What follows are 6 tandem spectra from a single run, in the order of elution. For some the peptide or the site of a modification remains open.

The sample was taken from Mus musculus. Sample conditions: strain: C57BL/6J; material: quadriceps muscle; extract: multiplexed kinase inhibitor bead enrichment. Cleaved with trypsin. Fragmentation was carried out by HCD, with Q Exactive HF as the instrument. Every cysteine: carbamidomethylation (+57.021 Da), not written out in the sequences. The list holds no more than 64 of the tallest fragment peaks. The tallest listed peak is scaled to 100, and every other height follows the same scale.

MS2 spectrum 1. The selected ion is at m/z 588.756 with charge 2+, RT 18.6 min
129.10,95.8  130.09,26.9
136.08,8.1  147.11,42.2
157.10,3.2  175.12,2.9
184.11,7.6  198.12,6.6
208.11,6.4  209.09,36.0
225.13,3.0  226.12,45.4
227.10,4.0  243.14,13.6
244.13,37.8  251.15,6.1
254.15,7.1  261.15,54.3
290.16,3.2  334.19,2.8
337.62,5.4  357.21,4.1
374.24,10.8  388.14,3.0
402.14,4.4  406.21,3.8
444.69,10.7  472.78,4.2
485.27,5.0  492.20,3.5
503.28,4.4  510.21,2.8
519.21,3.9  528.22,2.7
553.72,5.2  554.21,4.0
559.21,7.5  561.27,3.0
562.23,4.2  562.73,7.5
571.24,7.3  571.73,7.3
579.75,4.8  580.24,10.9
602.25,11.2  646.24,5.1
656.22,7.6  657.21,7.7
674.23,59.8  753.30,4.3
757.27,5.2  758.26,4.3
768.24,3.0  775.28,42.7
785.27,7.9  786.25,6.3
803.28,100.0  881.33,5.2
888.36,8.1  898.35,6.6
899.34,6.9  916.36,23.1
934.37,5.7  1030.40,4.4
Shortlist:
1. NKYEDEINK, carrying an aluminium ion in place of three protons (+23.958 Da) at an undetermined site, probability 0.90
Fragment ions: 147.11 (y_1) | 261.15 (y_2) | 374.24 (y_3) | 503.28 (y_4) | 934.37 (y_7) | 243.14 (b_2) | 406.21 (b_3) | 559.21 (b_4) | 674.23 (b_5) | 337.62 (b_5^2+) | 803.28 (b_6) | 402.14 (b_6^2+) | 916.36 (b_7) | 1030.40 (b_8) | 129.10 (y_1-H2O) | 130.09 (y_1-NH3) | 244.13 (y_2-NH3) | 357.21 (y_3-NH3) | 485.27 (y_4-H2O) | 753.30 (y_6-H2O) | 225.13 (b_2-H2O) | 226.12 (b_2-NH3) | 656.22 (b_5-H2O) | 657.21 (b_5-NH3) | 785.27 (b_6-H2O) | 786.25 (b_6-NH3) | 898.35 (b_7-H2O) | 899.34 (b_7-NH3) | 646.24 (a_5) | 775.28 (a_6) | 888.36 (a_7) | 579.75 (precursor-H2O^2+) | 580.24 (precursor-NH3^2+) | 136.08 (immonium Y)

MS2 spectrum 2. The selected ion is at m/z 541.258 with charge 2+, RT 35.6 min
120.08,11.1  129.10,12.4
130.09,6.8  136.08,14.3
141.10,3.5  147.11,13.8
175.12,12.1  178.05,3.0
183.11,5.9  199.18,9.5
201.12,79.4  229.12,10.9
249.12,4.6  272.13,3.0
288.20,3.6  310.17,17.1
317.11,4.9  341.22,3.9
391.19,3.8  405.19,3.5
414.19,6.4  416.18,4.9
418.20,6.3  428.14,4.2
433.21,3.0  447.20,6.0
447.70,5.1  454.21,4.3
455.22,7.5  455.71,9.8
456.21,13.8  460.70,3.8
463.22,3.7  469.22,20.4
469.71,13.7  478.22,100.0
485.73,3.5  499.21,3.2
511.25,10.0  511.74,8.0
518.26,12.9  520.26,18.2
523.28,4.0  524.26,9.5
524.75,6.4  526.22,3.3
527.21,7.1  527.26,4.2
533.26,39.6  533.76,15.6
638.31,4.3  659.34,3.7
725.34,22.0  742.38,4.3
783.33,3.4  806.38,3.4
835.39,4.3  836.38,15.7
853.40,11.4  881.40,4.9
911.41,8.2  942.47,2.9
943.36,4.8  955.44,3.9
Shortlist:
1. DLQSDNVYK, probability 0.99
Modifications: none | Calculated mass: 1080.5088 Da | Backbone bonds with an ion: 6 of 8 | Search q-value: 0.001 | From protein: Nebulin (Neb, A0A571BF58) | Order taken from the database: D1-L2, N6-V7
Fragment ions: 147.11 (y_1) | 310.17 (y_2) | 523.28 (y_4) | 638.31 (y_5) | 725.34 (y_6) | 853.40 (y_7) | 229.12 (b_2) | 129.10 (y_1-H2O) | 130.09 (y_1-NH3) | 835.39 (y_7-H2O) | 836.38 (y_7-NH3) | 418.20 (y_7-H2O^2+) | 201.12 (a_2) | 317.11 (int(SDN)) | 416.18 (int(SDNV)) | 136.08 (immonium Y)

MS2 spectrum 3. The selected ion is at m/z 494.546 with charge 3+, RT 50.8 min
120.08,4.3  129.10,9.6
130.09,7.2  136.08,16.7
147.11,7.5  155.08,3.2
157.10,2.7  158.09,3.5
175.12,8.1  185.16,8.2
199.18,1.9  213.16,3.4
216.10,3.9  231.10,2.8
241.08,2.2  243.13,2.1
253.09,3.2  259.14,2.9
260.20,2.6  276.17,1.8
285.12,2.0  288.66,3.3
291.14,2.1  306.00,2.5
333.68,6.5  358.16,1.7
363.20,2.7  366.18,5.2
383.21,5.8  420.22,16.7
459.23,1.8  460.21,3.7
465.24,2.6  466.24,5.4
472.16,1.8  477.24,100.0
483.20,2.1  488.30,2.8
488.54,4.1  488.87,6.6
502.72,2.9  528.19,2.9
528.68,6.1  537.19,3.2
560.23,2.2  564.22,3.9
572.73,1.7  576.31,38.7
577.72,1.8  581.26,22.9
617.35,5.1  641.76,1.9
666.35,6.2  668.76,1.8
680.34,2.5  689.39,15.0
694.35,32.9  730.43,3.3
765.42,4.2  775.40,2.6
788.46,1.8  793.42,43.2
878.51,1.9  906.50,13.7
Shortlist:
1. QAYDLQSDNVYK with a potassium ion in place of a proton (+37.956 Da) (unlocalised), probability 0.25
Fragment ions: 147.11 (y_1) | 502.72 (y_8^2+) | 560.23 (y_9^2+) | 641.76 (y_10^2+) | 129.10 (y_1-H2O) | 130.09 (y_1-NH3) | 488.54 (precursor-H2O^3+) | 488.87 (precursor-NH3^3+) | 136.08 (immonium Y)

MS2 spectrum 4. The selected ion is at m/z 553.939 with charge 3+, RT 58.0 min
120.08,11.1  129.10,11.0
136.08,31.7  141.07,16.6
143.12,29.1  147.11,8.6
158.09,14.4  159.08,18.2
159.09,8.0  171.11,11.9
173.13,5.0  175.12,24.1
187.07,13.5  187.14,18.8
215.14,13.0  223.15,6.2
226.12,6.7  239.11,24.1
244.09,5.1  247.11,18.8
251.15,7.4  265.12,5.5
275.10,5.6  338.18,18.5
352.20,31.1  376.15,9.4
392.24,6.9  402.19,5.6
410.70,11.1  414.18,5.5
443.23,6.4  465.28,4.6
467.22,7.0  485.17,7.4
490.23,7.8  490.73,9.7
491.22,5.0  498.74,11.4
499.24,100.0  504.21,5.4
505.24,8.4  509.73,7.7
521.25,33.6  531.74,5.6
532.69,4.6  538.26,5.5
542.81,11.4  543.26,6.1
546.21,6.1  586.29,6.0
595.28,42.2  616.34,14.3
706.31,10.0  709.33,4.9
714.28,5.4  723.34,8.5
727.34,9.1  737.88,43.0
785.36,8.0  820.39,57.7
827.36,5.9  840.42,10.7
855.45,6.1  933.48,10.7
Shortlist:
1. EYT[Dehydrated]LTHLPQGAEYR, probability 0.50
2. E[Dehydrated]YTLTHLPQGAEYR, probability 0.30
3. EYTLT[Dehydrated]HLPQGAEYR, probability 0.05
The site of the modification is ambiguous.
From protein: Titin (Ttn, A2ASS6)
Fragment ions (top candidate): 175.12 (y_1) | 338.18 (y_2) | 467.22 (y_3) | 538.26 (y_4) | 595.28 (y_5) | 723.34 (y_6) | 820.39 (y_7) | 410.70 (y_7^2+) | 933.48 (y_8) | 586.29 (y_10^2+) | 376.15 (b_3) | 727.34 (b_6) | 840.42 (b_7) | 158.09 (y_1-NH3) | 706.31 (y_6-NH3) | 402.19 (y_7-NH3^2+) | 275.10 (b_2-H2O) | 709.33 (b_6-H2O) | 265.12 (a_2) | 352.20 (int(LTH)) | 465.28 (int(LTHL)) | 136.08 (immonium Y)

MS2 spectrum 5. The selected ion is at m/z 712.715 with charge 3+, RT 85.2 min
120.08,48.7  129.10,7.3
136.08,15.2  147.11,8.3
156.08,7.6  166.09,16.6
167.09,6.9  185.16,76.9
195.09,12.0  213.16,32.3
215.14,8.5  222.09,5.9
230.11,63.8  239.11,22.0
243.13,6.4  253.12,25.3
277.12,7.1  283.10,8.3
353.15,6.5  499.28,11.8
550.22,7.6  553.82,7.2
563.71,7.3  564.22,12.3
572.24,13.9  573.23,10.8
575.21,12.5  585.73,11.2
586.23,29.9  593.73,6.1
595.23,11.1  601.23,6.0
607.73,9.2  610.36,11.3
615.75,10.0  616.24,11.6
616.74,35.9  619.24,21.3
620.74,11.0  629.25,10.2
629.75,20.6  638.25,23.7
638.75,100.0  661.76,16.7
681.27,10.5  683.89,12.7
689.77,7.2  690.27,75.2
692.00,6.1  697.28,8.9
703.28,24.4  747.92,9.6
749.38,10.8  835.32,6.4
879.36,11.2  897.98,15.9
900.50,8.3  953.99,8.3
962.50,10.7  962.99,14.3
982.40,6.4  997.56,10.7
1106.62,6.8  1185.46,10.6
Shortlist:
1. VLEGNEQFIDAANIIKHPK, probability 0.90
Modifications: none | Calculated mass: 2135.1375 Da | Backbone bonds with an ion: 7 of 18 | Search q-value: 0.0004 | From protein: trypsin (Try10, Q792Z1) | Order taken from the database: V1-L2, G4-E6, D10-P18
Fragment ions: 147.11 (y_1) | 1106.62 (y_10) | 553.82 (y_10^2+) | 610.36 (y_11^2+) | 683.89 (y_12^2+) | 747.92 (y_13^2+) | 897.98 (y_16^2+) | 962.50 (y_17^2+) | 213.16 (b_2) | 129.10 (y_1-H2O) | 953.99 (y_17-NH3^2+) | 185.16 (a_2) | 120.08 (immonium F) | 962.99 (y_17^2+ isotope)

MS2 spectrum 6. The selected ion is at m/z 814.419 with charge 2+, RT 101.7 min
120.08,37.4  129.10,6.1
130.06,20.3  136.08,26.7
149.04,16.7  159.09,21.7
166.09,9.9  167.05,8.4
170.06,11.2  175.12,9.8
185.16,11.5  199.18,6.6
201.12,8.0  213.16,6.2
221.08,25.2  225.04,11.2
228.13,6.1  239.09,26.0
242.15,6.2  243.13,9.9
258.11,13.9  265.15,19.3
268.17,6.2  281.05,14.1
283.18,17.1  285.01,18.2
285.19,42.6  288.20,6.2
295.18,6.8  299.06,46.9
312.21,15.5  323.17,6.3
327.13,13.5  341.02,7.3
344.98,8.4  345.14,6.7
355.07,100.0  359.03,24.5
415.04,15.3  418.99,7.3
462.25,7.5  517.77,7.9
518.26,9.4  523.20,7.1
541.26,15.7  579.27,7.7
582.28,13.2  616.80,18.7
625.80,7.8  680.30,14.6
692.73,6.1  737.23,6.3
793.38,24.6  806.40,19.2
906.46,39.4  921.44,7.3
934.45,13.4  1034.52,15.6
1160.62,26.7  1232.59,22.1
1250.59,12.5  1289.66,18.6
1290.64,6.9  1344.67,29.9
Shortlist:
1. LEGDHQLLQESLVF, probability 0.99
Modifications: none | Calculated mass: 1626.8253 Da | Backbone bonds with an ion: 9 of 13 | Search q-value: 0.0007 | From protein: Alpha-actinin-3 (Actn3, O88990) | Order taken from the database: L1-E2, G3-Q6
Fragment ions: 166.09 (y_1) | 265.15 (y_2) | 243.13 (b_2) | 680.30 (b_6) | 793.38 (b_7) | 906.46 (b_8) | 1034.52 (b_9) | 517.77 (b_9^2+) | 582.28 (b_10^2+) | 1250.59 (b_11) | 625.80 (b_11^2+) | 1232.59 (b_11-H2O) | 616.80 (b_11-H2O^2+) | 327.13 (int(QES-H2O)) | 345.14 (int(QES)) | 120.08 (immonium F) | 518.26 (b_9^2+ isotope)